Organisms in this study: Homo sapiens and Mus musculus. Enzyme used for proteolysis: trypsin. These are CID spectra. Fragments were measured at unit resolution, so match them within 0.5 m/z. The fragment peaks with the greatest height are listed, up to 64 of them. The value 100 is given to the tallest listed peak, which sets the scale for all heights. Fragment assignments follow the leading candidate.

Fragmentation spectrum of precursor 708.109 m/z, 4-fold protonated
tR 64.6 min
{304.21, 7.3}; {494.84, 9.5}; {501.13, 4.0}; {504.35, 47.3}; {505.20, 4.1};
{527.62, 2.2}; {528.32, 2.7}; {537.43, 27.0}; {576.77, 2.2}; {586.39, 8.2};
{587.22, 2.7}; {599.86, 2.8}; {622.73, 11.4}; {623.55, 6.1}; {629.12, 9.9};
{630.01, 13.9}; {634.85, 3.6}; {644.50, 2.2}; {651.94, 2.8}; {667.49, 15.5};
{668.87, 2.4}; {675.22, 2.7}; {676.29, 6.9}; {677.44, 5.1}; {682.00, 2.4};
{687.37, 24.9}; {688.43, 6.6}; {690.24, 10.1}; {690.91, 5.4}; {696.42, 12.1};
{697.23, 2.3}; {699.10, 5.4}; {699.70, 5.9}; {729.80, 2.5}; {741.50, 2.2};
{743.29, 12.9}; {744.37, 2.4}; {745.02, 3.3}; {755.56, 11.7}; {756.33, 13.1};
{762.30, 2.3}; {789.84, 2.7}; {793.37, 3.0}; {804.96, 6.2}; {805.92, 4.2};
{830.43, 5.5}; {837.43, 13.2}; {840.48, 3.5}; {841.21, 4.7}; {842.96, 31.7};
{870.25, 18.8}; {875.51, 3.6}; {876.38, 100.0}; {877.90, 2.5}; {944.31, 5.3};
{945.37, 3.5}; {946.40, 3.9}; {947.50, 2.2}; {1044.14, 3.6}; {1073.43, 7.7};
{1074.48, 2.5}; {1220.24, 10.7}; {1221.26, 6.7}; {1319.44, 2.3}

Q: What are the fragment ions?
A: y2 304.21, y6 743.29, y7 830.43, y8 944.31, y13 2+ 793.37, b8 2+ 622.73, b9 2+ 687.37, b10 3+ 504.35, b12 3+ 586.39, b15 2+ 1044.14, b15 3+ 696.42, b19 3+ 842.96, y9 2+ or b11 3+ 537.43, b2-NH3 or b14 3+ 667.49, y6 iso1 744.37, y8 iso1 945.37

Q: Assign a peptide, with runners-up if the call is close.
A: {"[TMT6plex]-K[TMT6plex]PSTEGGEEHVFENSPVQDER": "very strong"}

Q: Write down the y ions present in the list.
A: y2, y6, y7, y8 and y13.

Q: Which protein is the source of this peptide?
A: SAM and SH3 domain-containing protein 1 (Sash1, F8VQK5, Mus musculus), residues 276 to 296.